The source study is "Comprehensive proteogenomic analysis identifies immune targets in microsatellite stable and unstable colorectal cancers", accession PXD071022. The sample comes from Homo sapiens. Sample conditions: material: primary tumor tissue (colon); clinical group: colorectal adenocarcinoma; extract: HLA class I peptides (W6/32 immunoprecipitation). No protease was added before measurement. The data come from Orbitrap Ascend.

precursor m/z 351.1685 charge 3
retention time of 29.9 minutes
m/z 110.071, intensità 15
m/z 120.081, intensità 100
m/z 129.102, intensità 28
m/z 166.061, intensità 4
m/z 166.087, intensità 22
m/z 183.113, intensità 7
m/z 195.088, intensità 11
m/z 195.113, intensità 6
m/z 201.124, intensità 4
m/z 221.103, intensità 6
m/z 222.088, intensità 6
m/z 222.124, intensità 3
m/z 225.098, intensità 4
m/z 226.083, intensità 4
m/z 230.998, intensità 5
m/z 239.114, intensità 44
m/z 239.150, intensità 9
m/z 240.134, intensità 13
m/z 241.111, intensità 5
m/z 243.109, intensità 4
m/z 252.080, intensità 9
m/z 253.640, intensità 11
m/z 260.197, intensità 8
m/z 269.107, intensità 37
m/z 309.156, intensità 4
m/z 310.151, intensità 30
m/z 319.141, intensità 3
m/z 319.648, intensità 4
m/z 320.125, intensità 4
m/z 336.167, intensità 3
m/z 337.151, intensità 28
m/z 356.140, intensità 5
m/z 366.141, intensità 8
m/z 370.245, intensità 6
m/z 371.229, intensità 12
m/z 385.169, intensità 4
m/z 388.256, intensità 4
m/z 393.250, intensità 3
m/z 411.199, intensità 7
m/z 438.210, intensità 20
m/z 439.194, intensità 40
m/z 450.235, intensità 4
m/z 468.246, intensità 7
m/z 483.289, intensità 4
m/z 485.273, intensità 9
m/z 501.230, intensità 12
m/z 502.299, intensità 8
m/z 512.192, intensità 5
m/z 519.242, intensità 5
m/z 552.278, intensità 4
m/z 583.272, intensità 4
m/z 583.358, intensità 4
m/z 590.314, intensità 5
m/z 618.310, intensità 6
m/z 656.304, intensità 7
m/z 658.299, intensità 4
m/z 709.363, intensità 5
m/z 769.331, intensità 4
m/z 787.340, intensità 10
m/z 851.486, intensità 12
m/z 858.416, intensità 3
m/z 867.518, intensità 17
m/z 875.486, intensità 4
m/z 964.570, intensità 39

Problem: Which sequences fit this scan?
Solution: MHSSSKEVF
Estimated confidence: 99%

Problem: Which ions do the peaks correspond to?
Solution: Imm-H 110.07, Imm-F 120.08, y1 166.09, b4^2 222.09, a2 241.11, b2 269.11, b3 356.14, b7-H2O^2 385.17, b5-H2O 512.19, b6 658.30, b7-H2O 769.33, b7 787.34